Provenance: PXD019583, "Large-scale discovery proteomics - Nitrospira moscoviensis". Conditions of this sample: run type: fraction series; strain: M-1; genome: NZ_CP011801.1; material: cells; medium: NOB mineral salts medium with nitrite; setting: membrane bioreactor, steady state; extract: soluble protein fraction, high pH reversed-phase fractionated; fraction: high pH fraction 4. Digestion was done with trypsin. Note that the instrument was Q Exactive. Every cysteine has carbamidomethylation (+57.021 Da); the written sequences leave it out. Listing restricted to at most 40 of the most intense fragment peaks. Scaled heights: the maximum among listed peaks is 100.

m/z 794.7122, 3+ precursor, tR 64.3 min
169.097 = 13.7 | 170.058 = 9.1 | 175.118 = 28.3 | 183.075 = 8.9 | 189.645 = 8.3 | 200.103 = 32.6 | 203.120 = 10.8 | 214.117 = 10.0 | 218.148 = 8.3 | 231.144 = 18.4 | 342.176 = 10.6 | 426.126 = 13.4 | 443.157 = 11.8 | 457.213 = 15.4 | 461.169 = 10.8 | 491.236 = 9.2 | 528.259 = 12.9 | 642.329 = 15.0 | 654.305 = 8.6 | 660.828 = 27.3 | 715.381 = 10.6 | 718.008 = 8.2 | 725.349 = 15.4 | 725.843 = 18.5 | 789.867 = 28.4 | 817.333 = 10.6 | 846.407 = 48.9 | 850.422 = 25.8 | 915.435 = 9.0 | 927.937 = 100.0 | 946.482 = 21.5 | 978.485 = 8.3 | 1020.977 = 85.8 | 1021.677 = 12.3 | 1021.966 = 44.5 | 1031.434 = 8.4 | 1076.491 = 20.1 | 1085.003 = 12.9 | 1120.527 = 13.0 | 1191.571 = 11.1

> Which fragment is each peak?
175.118 y1; 491.236 y4; 654.305 y5; 850.422 y7; 978.485 y8; 660.828 y11²⁺; 725.349 y12²⁺; 789.867 y13²⁺; 846.407 y14²⁺; 927.937 y15²⁺; 1020.977 y16²⁺; 1085.003 y17²⁺; 1120.527 y18²⁺; 214.117 b3; 342.176 b4; 528.259 b5; 1076.491 y17-NH3²⁺; 915.435 b8-H2O; 1191.571 prec²⁺; 200.103 internal AQ

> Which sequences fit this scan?
  AAAQWYLEEGREQPVYCGVR	99%

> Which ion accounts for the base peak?
The peak at m/z 927.937 is the ion y15²⁺, which here means the last 15 residues (YLEEGREQPVYCGVR), charge 2+.

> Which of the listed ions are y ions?
y1, y4, y5, y7, y8, y11, y12, y13, y14, y15, y16, y17 and y18.